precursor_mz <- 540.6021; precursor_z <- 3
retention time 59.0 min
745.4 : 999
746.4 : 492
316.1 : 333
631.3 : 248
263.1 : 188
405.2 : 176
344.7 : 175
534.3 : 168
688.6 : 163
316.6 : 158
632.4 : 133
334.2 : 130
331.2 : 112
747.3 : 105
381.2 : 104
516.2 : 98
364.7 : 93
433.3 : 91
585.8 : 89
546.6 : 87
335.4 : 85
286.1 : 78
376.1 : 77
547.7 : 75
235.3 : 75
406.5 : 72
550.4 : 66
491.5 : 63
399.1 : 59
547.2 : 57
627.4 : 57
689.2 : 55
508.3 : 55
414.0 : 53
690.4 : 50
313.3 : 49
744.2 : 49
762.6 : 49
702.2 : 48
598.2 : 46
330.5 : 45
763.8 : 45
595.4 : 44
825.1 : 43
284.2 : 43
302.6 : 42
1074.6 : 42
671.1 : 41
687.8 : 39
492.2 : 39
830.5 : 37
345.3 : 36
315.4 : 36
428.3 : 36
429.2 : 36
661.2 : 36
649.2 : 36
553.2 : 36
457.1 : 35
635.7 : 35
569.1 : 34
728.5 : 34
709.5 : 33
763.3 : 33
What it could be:
1) FDAVLDTIGGPETER, probability 99%
Mass error: +0.4 ppm | Explained intensity: 59% | Bonds covered: 10 of 14 | Precursor neutral mass: 1618.784 Da | Order not fixed by the main ion series: F1-D2, T7-I8, T13-R15
Peaks accounted for:
  263.1 b2
  316.1 b3-H2O or y5^2+
  331.2 b6^2+
  334.2 b3
  344.7 y6^2+
  405.2 y3
  433.3 b4
  516.2 y4-H2O
  534.3 y4
  585.8 y11-NH3^2+ or y11-H2O^2+
  631.3 y5
  632.4 y5 isotope
  661.2 b6
  688.6 y6
  745.4 y7
  746.4 y7 isotope
  1074.6 y10

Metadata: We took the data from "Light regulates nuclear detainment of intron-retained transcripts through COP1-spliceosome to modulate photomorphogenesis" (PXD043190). Sampled organism(s): Arabidopsis thaliana. Sample conditions: genotype: DCS5 overexpression (YFP tag); treatment: immunoprecipitation bait DCS5 (YFP tag). Digestion enzyme: trypsin. Acquisition: HCD on Orbitrap Fusion. Fragments were measured at unit resolution, so match them within 0.5 m/z.